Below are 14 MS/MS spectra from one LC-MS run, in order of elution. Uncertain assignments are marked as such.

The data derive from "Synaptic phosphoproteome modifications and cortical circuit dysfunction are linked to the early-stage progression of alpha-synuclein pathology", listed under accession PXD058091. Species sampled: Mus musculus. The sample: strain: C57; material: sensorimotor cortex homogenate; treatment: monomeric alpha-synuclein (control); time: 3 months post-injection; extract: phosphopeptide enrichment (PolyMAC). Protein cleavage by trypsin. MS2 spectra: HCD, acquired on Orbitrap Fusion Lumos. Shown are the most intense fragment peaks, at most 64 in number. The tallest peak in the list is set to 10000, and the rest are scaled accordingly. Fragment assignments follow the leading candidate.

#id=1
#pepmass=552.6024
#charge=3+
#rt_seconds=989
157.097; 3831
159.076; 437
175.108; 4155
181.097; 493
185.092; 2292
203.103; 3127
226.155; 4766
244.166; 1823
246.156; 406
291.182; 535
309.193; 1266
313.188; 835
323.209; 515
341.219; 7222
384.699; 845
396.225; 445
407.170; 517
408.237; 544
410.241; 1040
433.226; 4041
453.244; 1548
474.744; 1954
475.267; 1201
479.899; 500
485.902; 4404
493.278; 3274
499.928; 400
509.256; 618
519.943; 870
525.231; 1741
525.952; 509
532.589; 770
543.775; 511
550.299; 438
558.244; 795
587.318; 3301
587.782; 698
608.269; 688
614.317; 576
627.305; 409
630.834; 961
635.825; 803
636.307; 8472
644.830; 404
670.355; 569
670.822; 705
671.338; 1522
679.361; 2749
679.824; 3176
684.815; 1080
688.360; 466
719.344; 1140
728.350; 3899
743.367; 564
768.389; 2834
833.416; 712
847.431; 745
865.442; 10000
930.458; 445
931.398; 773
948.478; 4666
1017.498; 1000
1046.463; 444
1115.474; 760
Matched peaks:
474.744,y(8)(2+)
719.344,y(6)
847.431,y(7)
930.458,y(8)-H2O
948.478,y(8)
Assignment: DLRYC[Carbamidomethyl]TKHYNTGK, 90%
Explained intensity: 8%; Cleavages seen: 3 of 12; Precursor neutral mass: 1654.785 Da

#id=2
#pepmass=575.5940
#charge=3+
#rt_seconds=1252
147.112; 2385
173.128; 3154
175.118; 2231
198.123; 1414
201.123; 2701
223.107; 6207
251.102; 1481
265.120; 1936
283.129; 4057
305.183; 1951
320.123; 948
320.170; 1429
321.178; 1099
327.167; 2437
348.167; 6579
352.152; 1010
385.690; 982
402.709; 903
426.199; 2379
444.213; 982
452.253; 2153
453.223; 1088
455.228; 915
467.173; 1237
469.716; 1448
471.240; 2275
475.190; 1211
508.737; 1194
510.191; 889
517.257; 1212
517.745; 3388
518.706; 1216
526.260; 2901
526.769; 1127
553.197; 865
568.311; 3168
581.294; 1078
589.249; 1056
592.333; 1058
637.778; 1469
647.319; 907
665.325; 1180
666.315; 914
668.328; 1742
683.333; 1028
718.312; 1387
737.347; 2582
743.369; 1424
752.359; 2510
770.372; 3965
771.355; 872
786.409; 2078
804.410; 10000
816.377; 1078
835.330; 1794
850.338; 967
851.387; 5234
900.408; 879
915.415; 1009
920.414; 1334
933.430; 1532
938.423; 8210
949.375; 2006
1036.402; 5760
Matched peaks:
175.118,y(1)
223.107,a(2)
251.102,b(2)
327.167,internal-QTP
469.716,b(9)-H3PO4(2+)
518.706,b(9)(2+)
589.249,y(10)(2+)
637.778,y(11)(2+)
770.372,y(14)-H3PO4(2+)
786.409,y(7)
1036.402,b(9)
Assignment: SYISPHSS[Phospho]PSQTPTR, 80%; else SYISPHS[Phospho]SPSQTPTR, 15%
Too few site-determining ions to place the modification firmly.
Precursor neutral mass: 1723.760 Da

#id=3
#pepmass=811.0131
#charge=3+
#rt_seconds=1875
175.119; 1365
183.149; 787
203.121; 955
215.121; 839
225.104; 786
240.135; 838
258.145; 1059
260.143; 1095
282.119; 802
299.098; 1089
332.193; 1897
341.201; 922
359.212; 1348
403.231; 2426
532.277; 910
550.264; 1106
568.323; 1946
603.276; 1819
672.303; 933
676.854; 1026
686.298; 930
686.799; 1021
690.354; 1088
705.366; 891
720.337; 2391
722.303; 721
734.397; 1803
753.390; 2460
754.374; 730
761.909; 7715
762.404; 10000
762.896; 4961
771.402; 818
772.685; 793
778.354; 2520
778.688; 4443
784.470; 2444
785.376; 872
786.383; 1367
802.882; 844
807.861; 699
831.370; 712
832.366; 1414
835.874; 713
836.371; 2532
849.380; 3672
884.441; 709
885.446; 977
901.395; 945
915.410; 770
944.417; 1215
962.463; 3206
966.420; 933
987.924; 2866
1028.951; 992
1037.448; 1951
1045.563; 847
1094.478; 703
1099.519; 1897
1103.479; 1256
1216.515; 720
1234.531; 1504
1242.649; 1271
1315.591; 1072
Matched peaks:
258.145,y(2)-NH3
260.143,b(2)
332.193,y(3)
341.201,b(3)-H2O
359.212,b(3)
403.231,y(4)
532.277,y(5)
550.264,y(10)(2+)
686.298,b(13)-H3PO4(2+)
686.799,b(13)-H3PO4(2+)+i
720.337,y(7)
778.354,parent-H3PO4(3+)
778.688,parent-H3PO4(3+)+i
807.861,y(15)-H3PO4(2+)
831.370,y(8)-H2O
835.874,b(16)-H3PO4(2+)
836.371,y(16)-H3PO4(2+)
849.380,y(8)
901.395,b(17)-H3PO4(2+)
944.417,y(18)-H3PO4(2+)
962.463,y(9)
987.924,y(19)-H3PO4(2+)
1037.448,y(20)-H3PO4(2+)
1099.519,y(10)
1234.531,b(12)-H3PO4
1315.591,y(12)
Assignment: KMVSSEGS[Phospho]TESEHLEGMEAGQK, 60%; else KMVSSEGST[Phospho]ESEHLEGMEAGQK, 30%; else KMVSSEGSTES[Phospho]EHLEGMEAGQK, 5%
Too few site-determining ions to place the modification firmly.
Precursor neutral mass: 2430.017 Da

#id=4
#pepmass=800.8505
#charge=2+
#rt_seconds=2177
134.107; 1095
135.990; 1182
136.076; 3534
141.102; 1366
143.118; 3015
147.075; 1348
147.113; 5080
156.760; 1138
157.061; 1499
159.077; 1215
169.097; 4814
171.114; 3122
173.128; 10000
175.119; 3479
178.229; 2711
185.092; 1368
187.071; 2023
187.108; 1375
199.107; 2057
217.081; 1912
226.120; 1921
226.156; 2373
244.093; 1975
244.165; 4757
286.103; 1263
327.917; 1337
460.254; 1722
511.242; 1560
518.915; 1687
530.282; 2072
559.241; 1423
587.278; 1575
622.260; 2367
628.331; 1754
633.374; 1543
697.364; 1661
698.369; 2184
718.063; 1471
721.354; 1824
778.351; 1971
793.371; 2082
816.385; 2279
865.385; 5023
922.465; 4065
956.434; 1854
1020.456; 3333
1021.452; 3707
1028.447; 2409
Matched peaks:
136.076,imm. Y
143.118,a(2)
171.114,b(2)
175.119,y(1)
622.260,y(5)
778.351,y(7)
865.385,y(8)
1028.447,y(9)
Assignment: GLGEDTYSGVTDC[Carbamidomethyl]AR, 90%
Explained intensity: 21%; Cleavages seen: 6 of 14; Precursor neutral mass: 1599.686 Da

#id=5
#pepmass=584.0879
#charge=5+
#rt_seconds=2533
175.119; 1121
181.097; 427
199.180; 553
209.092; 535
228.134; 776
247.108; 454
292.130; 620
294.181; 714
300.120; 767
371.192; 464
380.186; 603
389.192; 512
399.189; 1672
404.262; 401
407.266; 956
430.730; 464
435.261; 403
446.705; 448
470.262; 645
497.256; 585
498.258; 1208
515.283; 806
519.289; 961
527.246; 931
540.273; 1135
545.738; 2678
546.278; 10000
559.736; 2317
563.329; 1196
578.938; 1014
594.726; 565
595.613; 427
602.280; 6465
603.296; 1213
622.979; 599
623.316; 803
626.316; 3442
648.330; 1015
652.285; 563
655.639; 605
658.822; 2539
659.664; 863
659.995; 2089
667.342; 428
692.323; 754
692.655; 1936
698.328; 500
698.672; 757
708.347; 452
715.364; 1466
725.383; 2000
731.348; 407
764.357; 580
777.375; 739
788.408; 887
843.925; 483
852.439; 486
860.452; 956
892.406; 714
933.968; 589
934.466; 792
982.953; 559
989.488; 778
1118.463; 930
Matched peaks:
175.119,y(1)
300.120,internal-PSD
371.192,a(4)
399.189,b(4)
470.262,a(5)
497.256,y(8)-H3PO4(2+)
498.258,b(5)
527.246,internal-PSDVQ
563.329,y(4)
603.296,y(10)-H3PO4(2+)
626.316,b(6)
652.285,y(10)(2+)
655.639,y(15)(3+)
667.342,y(11)-H3PO4(2+)
698.328,y(16)(3+)
708.347,b(7)-NH3
725.383,b(7)
731.348,y(17)(3+)
788.408,y(13)-H3PO4(2+)
852.439,y(14)-H3PO4(2+)
892.406,y(14)-H2O(2+)
933.968,y(15)-H3PO4(2+)
934.466,y(15)-H3PO4(2+)+i
982.953,y(15)(2+)
Assignment: VPSDVQVVQYQELKPDHSHS[Phospho]PYKR, 80%; else VPSDVQVVQYQELKPDHS[Phospho]HSPYKR, 20%
Too few site-determining ions to place the modification firmly.
Precursor neutral mass: 2915.403 Da

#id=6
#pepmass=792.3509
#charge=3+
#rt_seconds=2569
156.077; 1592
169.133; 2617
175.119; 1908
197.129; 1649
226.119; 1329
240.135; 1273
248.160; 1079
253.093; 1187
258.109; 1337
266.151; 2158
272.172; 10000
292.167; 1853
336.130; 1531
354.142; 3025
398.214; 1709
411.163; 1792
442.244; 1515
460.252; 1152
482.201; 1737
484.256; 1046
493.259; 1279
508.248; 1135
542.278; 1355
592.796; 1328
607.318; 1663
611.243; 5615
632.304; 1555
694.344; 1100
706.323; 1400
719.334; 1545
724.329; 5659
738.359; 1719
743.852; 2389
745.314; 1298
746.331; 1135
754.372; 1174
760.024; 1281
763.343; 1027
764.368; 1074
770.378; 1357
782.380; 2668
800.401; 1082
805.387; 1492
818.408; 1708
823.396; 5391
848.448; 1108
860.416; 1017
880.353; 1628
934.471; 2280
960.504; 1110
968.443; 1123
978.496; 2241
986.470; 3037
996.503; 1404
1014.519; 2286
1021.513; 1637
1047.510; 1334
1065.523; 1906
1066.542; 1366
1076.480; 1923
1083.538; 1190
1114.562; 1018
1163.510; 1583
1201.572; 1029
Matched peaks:
169.133,internal-PV-CO
175.119,y(1)
197.129,internal-PV
253.093,internal-DH
258.109,internal-GAE
272.172,y(2)
336.130,b(3)-H2O
354.142,b(3)
411.163,b(4)
442.244,y(4)-H2O
460.252,y(4)
482.201,b(5)
542.278,y(11)-H3PO4(2+)
611.243,b(6)
632.304,y(6)
706.323,b(7)-H2O
719.334,y(7)
724.329,b(7)
805.387,b(8)-H2O
818.408,y(8)
823.396,b(8)
1014.519,y(10)
1083.538,y(11)-H3PO4
1163.510,y(11)-H2O
Assignment: TDHGAEIVY[Phospho]KS[Phospho]PVVSGDTSPR, 40%; else TDHGAEIVYKSPVVS[Phospho]GDTS[Phospho]PR, 30%; else TDHGAEIVYKS[Phospho]PVVS[Phospho]GDTSPR, 25%
Too few site-determining ions to place the modification firmly.
Precursor neutral mass: 2374.031 Da

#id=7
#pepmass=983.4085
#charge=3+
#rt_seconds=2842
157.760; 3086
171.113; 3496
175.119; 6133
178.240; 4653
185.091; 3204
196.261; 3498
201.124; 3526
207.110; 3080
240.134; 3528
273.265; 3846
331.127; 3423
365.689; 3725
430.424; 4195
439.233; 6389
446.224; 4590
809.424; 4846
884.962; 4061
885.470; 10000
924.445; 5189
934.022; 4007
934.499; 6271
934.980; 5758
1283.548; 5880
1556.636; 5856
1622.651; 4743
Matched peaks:
171.113,b(2)
175.119,y(1)
439.233,y(3)
809.424,y(6)
924.445,y(7)
1283.548,y(10)
1556.636,y(13)
Assignment: VAQT[Phospho]PDSSDGGLSPSGEDEDDEQLTYR, 45%; else VAQTPDSSDGGLS[Phospho]PSGEDEDDEQLTYR, 30%; else VAQTPDS[Phospho]SDGGLSPSGEDEDDEQLTYR, 5%; else VAQTPDSS[Phospho]DGGLSPSGEDEDDEQLTYR, 5%
Too few site-determining ions to place the modification firmly.
Precursor neutral mass: 2947.204 Da

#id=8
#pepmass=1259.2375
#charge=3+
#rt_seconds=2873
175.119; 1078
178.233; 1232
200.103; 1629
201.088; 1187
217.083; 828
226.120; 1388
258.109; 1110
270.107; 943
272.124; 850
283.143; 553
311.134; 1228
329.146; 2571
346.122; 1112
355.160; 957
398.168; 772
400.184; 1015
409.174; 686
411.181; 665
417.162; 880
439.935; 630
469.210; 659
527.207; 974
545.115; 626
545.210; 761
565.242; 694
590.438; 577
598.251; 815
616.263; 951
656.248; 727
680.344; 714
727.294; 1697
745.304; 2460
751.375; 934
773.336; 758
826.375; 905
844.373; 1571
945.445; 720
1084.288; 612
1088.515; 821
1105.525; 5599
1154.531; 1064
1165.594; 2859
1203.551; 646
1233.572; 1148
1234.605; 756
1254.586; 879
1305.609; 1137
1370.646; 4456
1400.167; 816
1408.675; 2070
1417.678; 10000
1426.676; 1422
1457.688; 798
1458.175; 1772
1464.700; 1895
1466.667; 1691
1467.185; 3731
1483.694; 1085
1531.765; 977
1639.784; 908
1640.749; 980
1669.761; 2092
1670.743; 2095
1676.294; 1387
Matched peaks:
175.119,y(1)
200.103,b(3)
201.088,internal-AE
217.083,internal-SE
226.120,y(3)(2+)
258.109,internal-QE
272.124,internal-AEA
311.134,b(4)-H2O
329.146,b(4)
355.160,internal-PQE
400.184,b(5)
417.162,internal-EASE
469.210,b(6)-H2O
565.242,internal-PSDHQ
598.251,b(7)-H2O
616.263,b(7)
680.344,y(5)
727.294,b(8)-H2O
745.304,b(8)
751.375,y(6)
826.375,y(14)-H2O(2+)
844.373,b(9)
1088.515,y(9)-NH3
1105.525,y(9)
1154.531,b(24)-H3PO4(2+)
1233.572,y(10)
1254.586,y(23)-H3PO4(2+)
1370.646,b(14)
1417.678,y(26)-H3PO4(2+)
1457.688,b(15)
1458.175,y(26)-NH3(2+)
1466.667,y(26)(2+)
1639.784,y(30)-H3PO4(2+)
1669.761,y(14)
Assignment: AGAEASEEVPQTSLSSARPGT[Phospho]PSDHQPQEATQFER, 50%; else AGAEASEEVPQTSLSS[Phospho]ARPGTPSDHQPQEATQFER, 20%; else AGAEASEEVPQTSLS[Phospho]SARPGTPSDHQPQEATQFER, 15%; else AGAEASEEVPQTS[Phospho]LSSARPGTPSDHQPQEATQFER, 5%
Too few site-determining ions to place the modification firmly.
Precursor neutral mass: 3774.691 Da

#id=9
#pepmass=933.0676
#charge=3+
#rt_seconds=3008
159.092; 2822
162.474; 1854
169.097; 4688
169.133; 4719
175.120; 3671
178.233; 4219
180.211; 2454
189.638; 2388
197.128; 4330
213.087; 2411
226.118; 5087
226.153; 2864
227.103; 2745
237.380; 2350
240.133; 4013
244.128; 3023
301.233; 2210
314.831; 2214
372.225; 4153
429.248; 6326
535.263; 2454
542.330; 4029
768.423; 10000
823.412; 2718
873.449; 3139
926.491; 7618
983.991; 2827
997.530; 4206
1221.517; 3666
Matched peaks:
159.092,imm. W
226.118,b(2)-H2O
227.103,b(2)-NH3
244.128,b(2)
372.225,y(3)
429.248,y(4)
542.330,y(5)
768.423,y(7)
926.491,y(9)
997.530,y(10)
Assignment: DKWS[Phospho]TDQEDGSDQDLAGTPELGPQK, 40%; else DKWST[Phospho]DQEDGSDQDLAGTPELGPQK, 30%; else DKWSTDQEDGS[Phospho]DQDLAGTPELGPQK, 20%
Too few site-determining ions to place the modification firmly.
Precursor neutral mass: 2796.181 Da

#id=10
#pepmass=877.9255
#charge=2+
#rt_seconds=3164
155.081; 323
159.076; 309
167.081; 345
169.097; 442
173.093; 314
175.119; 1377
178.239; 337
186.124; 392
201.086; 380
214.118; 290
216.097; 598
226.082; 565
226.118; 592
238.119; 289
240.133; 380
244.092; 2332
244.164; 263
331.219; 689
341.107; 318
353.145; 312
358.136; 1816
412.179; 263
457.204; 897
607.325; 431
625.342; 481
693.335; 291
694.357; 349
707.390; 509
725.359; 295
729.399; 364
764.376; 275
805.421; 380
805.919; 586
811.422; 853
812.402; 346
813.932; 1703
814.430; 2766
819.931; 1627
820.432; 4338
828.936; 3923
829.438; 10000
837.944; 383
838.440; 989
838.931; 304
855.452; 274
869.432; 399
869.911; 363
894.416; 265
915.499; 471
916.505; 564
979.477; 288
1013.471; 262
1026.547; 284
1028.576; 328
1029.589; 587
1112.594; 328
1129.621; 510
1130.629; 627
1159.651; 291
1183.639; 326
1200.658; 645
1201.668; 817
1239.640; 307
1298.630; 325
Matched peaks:
175.119,y(1)
216.097,a(2)
226.082,b(2)-H2O
244.092,b(2)
331.219,y(2)
341.107,b(3)-NH3
358.136,b(3)
457.204,b(4)
707.390,y(13)-H3PO4(2+)
729.399,y(6)-H3PO4
828.936,parent-H3PO4(2+)
915.499,y(8)-H3PO4
1013.471,y(8)
1028.576,y(9)-H3PO4
1129.621,y(10)-H3PO4
1130.629,y(10)-H3PO4+i
1200.658,y(11)-H3PO4
1201.668,y(11)-H3PO4+i
1298.630,y(11)
Assignment: NENVATLSVSS[Phospho]LERR, 50%; else NENVATLSVS[Phospho]SLERR, 40%; else NENVATLS[Phospho]VSSLERR, 10%
Too few site-determining ions to place the modification firmly.
Precursor neutral mass: 1753.836 Da

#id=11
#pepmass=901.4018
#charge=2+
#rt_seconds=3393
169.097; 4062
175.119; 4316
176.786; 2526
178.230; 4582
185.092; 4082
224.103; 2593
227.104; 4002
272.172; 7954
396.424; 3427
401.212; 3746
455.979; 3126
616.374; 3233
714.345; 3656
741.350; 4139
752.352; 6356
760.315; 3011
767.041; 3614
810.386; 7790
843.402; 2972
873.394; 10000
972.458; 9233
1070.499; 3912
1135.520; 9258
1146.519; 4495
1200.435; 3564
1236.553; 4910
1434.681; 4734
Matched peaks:
175.119,y(1)
227.104,internal-EP
272.172,y(2)
401.212,y(3)
752.352,y(13)-H3PO4(2+)
760.315,y(6)
873.394,y(7)
972.458,y(8)
1135.520,y(9)
1236.553,y(10)
1434.681,y(12)
Assignment: VTS[Phospho]PTTYVLDEDEPR, 98%
Explained intensity: 52%; Cleavages seen: 9 of 14; Precursor neutral mass: 1800.789 Da

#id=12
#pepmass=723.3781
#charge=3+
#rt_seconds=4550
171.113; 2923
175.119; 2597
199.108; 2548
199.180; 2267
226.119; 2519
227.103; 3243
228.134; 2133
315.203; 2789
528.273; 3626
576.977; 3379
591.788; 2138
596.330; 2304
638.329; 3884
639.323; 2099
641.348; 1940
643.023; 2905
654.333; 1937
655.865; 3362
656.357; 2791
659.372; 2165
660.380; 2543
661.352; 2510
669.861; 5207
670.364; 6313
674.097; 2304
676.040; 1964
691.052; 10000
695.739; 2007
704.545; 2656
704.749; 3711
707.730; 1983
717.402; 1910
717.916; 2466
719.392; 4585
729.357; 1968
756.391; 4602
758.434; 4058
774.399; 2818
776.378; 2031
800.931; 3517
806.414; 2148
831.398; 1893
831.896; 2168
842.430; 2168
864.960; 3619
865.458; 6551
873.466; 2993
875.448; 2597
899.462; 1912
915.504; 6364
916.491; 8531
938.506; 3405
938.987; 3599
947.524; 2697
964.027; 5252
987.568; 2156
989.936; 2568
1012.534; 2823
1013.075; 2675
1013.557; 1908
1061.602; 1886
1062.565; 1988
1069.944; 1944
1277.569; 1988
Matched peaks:
315.203,y(3)
591.788,b(10)(2+)
638.329,b(6)-H3PO4
639.323,b(11)-H2O(2+)
659.372,y(12)-H2O(2+)
756.391,y(7)-H2O
774.399,y(7)
873.466,y(8)
875.448,b(15)-NH3(2+)
947.524,b(9)-H3PO4
Assignment: DSRPLS[Phospho]PVLHLVKDESPAK, 80%; else DS[Phospho]RPLSPVLHLVKDESPAK, 10%
Too few site-determining ions to place the modification firmly.
Precursor neutral mass: 2167.112 Da

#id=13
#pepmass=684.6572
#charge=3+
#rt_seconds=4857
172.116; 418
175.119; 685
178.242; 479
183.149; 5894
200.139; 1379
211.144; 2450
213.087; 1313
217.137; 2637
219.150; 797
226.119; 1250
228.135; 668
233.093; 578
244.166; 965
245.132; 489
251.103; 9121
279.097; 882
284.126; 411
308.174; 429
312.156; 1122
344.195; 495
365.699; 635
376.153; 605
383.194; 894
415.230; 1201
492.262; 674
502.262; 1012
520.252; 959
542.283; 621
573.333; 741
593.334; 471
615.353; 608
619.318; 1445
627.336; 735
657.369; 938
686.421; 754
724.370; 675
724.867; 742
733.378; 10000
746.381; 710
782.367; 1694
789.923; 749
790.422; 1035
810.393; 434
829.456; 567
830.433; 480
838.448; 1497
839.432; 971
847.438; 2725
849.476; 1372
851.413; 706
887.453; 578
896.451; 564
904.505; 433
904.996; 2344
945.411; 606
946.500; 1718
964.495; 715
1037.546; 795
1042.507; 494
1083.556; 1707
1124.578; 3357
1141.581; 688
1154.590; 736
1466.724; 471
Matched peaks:
183.149,internal-PL-CO
211.144,internal-PL
213.087,internal-PD
217.137,internal-ML-CO
245.132,internal-ML
251.103,a(2)
279.097,b(2)
308.174,y(6)-H3PO4(2+)
312.156,internal-PDV
344.195,y(3)-H3PO4
376.153,b(3)
383.194,internal-PDVA
415.230,y(4)-H3PO4
502.262,y(5)-H3PO4
520.252,internal-PDVAH
542.283,y(10)-H3PO4(2+)
593.334,internal-PLPDVA
615.353,y(6)-H3PO4
619.318,internal-PDVAHV
627.336,y(12)-H3PO4(2+)
733.378,y(14)-H3PO4(2+)
746.381,y(7)-H3PO4
782.367,y(14)(2+)
789.923,y(15)-H3PO4(2+)
790.422,y(15)-H3PO4(2+)+i
838.448,y(16)-H3PO4(2+)
847.438,y(8)-H3PO4
945.411,y(8)
946.500,y(9)-H3PO4
1083.556,y(10)-H3PO4
1154.590,y(11)-H3PO4
Assignment: DYPLPDVAHVTMLSAS[Phospho]QK, 95%
Explained intensity: 67%; Cleavages seen: 4 of 17; Precursor neutral mass: 2050.950 Da

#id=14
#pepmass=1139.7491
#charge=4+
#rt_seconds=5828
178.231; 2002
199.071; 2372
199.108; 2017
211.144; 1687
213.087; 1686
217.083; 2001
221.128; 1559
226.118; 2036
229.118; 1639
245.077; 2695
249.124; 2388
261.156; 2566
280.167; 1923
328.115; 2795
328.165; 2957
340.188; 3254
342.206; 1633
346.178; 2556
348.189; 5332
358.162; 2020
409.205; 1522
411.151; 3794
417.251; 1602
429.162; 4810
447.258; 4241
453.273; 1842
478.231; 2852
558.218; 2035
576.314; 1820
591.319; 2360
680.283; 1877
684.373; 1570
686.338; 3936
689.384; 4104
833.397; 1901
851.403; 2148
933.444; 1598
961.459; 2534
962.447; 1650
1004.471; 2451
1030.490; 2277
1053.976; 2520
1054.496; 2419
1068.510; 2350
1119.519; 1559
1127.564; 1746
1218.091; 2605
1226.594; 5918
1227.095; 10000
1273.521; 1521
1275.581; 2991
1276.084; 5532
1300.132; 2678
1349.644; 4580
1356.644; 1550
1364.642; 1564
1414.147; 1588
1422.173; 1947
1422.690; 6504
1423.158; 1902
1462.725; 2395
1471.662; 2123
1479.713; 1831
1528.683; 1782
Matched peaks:
199.071,b(2)-H2O
217.083,b(2)
261.156,y(2)
328.115,b(3)-H2O
328.165,internal-FPT-H2O
340.188,internal-PIE
346.178,internal-FPT
348.189,y(3)
358.162,internal-IDE
429.162,b(4)-H2O
447.258,y(4)
453.273,internal-PIEI
689.384,y(6)
1004.471,y(18)-H3PO4(2+)
1068.510,y(9)
1226.594,y(22)-H3PO4(2+)
1227.095,y(22)-H3PO4(2+)+i
1275.581,y(22)(2+)
1276.084,y(22)(2+)+i
1300.132,y(23)-H3PO4(2+)
1364.642,y(24)-H3PO4(2+)
1422.173,y(25)-H3PO4(2+)
Assignment: ESETFSDSS[Phospho]PIEIIDEFPTFVSAKDDS[Phospho]PKEYTDLEVSNK, 45%; else ESETFSDSS[Phospho]PIEIIDEFPTFVS[Phospho]AKDDSPKEYTDLEVSNK, 10%; else ESETFSDS[Phospho]SPIEIIDEFPTFVSAKDDS[Phospho]PKEYTDLEVSNK, 10%; else ESETFS[Phospho]DSSPIEIIDEFPTFVSAKDDS[Phospho]PKEYTDLEVSNK, 5%
Too few site-determining ions to place the modification firmly.
Precursor neutral mass: 4554.967 Da